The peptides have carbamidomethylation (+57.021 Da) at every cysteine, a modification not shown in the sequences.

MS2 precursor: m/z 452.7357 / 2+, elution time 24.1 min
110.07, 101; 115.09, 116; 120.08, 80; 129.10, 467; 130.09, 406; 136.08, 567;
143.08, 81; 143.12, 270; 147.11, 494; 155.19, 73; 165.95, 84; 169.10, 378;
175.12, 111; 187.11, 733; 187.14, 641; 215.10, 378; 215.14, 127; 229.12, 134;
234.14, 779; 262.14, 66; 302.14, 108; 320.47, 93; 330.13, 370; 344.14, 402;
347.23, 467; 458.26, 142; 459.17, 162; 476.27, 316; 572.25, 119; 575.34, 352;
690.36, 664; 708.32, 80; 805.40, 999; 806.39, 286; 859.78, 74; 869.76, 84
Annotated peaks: {"y1 +K": 147.11, "y2 +S": 234.14, "y3 +L": 347.23, "y4 +E": 476.27, "y5 +V": 575.34, "y6 +D": 690.36, "y7 +D": 805.40, "b2 +VD": 215.10, "b3 +D": 330.13, "y1-18": 129.10, "y1-17": 130.09, "y4-18": 458.26, "a2": 187.11, "a3": 302.14, "int VE": 229.12, "int DVE": 344.14, "int DDVE": 459.17}
Putative peptide: VDDVELSK - 0.99
Elemental formula: C38H65N9O16 | Theoretical neutral mass: 903.4549 Da | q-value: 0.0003 | Species: Bacillus amyloliquefaciens | Order not fixed by the main ion series: none

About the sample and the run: Sample: Bacillus amyloliquefaciens. Shotgun proteomic profiling of the secreted proteins of the biocontrol strain Bacillus amyloliquefaciens Ba168 to identify antimicrobial proteins active against apple blue mold (Penicillium expansum). A single culture supernatant protein sample was analysed; no comparative groups. Protein digestion was performed with trypsin. The experiment used Q Exactive as its mass spectrometer.